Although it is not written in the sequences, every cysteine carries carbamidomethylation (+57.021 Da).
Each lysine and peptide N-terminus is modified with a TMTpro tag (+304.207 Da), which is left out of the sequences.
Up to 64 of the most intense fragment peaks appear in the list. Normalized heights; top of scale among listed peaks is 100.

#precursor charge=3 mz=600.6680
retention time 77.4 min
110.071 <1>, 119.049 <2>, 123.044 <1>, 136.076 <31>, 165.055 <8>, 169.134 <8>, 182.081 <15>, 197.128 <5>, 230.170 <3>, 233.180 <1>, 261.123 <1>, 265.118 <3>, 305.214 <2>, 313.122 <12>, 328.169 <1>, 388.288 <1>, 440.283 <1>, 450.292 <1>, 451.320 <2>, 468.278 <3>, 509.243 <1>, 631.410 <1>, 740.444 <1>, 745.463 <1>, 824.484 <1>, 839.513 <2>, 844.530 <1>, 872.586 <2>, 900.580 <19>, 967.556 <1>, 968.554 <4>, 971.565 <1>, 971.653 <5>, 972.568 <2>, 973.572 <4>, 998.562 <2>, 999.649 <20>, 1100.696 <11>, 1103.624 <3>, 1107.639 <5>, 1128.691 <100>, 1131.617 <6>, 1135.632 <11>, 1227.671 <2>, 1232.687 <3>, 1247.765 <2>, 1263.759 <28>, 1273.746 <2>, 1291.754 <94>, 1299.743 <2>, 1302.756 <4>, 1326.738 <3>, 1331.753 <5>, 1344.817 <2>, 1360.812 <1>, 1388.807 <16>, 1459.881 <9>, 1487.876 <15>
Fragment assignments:
mz,ion
136.076,immonium Y
169.134,internal PV-CO
182.081,y1
197.128,internal PV
261.123,internal YP
305.214,whole tag
313.122,y2
328.169,internal PVM
440.283,a1
468.278,b1
509.243,y4
824.484,internal KVEY
872.586,a2
900.580,b2
971.653,a3
999.649,b3
1100.696,a4
1128.691,b4
1263.759,a5
1273.746,b5-H2O
1291.754,b5
1360.812,a6
1388.807,b6
1459.881,a7
1487.876,b7
Candidate sequences:
* YKVEYPVMY (high)
PTMs: only the fixed ones
Formula: C74[13C]14H132N12[15N]4O21S
Calculated monoisotopic mass: 1798.9825 Da
Mass error: -0.2 ppm
Intensity explained: 81%
Bond coverage: 8 of 8
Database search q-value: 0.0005
Protein: Microsomal glutathione S-transferase 3 (Mgst3, D4ADS4)
Measured neutral mass: 1798.982 Da

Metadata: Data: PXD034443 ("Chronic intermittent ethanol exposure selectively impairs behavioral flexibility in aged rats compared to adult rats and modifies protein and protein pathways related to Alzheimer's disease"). The sample was prepared from Rattus norvegicus. Experimental condition: material: hippocampus; time: young adult (8 weeks old at start); tmt mix: ethanol gavage and water gavage rats; fraction: 10. The digestion used trypsin. The experiment used Q Exactive HF as its mass spectrometer.